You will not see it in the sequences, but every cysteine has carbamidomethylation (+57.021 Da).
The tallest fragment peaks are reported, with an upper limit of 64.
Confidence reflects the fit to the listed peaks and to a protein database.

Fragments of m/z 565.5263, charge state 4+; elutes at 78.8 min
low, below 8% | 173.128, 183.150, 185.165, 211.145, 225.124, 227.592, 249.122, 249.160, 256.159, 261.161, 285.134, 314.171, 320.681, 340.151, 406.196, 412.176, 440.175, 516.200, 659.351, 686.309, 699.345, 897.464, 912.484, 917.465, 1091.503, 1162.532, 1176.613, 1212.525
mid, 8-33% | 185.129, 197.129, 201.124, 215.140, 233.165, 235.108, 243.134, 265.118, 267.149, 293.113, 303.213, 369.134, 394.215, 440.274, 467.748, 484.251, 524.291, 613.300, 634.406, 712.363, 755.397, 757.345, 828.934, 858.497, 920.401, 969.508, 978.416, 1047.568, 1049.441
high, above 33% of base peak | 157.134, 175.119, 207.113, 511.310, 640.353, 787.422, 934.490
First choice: YAACHFGLYELFFEAHKR
Estimated probability: 99%
Lower-ranked matches: none
Theoretical neutral mass: 2258.0731 Da | Error: +1.3 ppm | Matched intensity: 66% | Backbone bonds with an ion: 15 of 17 | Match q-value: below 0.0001 | Taxon: Myxococcus xanthus | Neutral mass: 2258.076 Da | Order not fixed by the main ion series: A3-C4, G7-L8
Fragment assignments:
175.119,y1
303.213,y2
440.274,y3
511.310,y4
256.159,y4²⁺
640.353,y5
320.681,y5²⁺
787.422,y6
394.215,y6²⁺
934.490,y7
467.748,y7²⁺
1047.568,y8
524.291,y8²⁺
1176.613,y9
755.397,y12²⁺
828.934,y13²⁺
897.464,y14²⁺
699.345,y17³⁺
235.108,b2
920.401,b8
1212.525,b10
917.465,y7-NH3
293.113,b5-H2O²⁺
207.113,a2
215.140,int(EL-CO)
225.124,int(EL-H2O)
233.165,int(LF-CO)
243.134,int(EL)
261.161,int(LF)
285.134,int(HF)
369.134,int(ACH)
406.196,int(LYE)
516.200,int(ACHF)
Likely also present: ALELDPGRPLLLGTVVEHAEK, 4+, precursor 565.07. Ions: b2 185.129, b3 314.171, y4 484.251, y6 712.363, y8 912.484, y9 969.508

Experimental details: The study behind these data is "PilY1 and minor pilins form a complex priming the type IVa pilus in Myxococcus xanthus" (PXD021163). Sample origin: Myxococcus xanthus DK 1622. Experimental condition: strain: DK1622 derivative. Digestion of the proteins employed trypsin. What were the spectra measured on? Q Exactive.